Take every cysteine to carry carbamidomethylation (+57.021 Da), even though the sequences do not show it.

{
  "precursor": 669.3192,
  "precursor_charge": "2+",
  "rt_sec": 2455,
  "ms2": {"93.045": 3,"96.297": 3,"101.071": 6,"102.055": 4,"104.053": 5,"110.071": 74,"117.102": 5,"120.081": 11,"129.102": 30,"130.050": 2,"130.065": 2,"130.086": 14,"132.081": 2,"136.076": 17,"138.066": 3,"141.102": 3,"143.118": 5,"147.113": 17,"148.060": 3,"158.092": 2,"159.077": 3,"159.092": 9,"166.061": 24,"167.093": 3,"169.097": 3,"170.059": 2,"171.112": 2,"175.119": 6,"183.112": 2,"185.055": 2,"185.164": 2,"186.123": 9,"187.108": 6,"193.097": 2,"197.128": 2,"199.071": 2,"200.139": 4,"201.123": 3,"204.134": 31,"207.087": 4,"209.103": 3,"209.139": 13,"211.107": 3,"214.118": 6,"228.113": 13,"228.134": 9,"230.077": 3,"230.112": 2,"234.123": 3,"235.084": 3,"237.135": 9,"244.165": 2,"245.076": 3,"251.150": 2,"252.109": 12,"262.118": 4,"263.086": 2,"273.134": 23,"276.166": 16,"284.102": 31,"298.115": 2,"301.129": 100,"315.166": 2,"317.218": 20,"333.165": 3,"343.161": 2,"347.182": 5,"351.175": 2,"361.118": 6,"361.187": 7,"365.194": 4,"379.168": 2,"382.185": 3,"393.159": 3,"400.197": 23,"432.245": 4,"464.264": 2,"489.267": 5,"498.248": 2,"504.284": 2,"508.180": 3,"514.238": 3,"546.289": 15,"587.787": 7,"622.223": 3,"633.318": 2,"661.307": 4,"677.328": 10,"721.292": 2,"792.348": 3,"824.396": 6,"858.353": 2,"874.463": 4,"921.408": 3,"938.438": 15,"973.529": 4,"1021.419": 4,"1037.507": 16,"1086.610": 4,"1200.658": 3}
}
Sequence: YHVNFMGGDLGK
Confidence: 99%
PTMs: none
Precursor error: +0.3 ppm
Cleavages seen: 11 of 11
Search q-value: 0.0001
Order not shown by the fragments: none
Peak annotations:
* 104.053 = Imm-M
* 110.071 = Imm-H
* 120.081 = Imm-F
* 129.102 = y1-H2O
* 130.086 = y1-NH3
* 136.076 = Imm-Y
* 143.118 = int LG-CO
* 147.113 = y1
* 171.112 = int LG
* 186.123 = y2-H2O
* 187.108 = y2-NH3
* 204.134 = y2
* 209.139 = int HV-CO
* 214.118 = int VN
* 230.077 = int GGD
* 234.123 = int NF-CO
* 237.135 = int HV
* 262.118 = int NF
* 273.134 = a2
* 301.129 = b2
* 317.218 = y3
* 343.161 = int GGDL
* 351.175 = int HVN
* 361.118 = int MGGD
* 361.187 = int VNF
* 382.185 = b3-H2O
* 393.159 = int NFM
* 400.197 = b3
* 432.245 = y4
* 489.267 = y5
* 498.248 = int HVNF
* 514.238 = b4
* 546.289 = y6
* 587.787 = y11 2+
* 661.307 = b5
* 677.328 = y7
* 792.348 = b6
* 824.396 = y8
* 921.408 = y9-NH3
* 938.438 = y9
* 1021.419 = b9
* 1037.507 = y10

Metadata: Origin (species): Escherichia coli. Proteolysis: trypsin. Mass spectrometer Q Exactive, fragmentation HCD.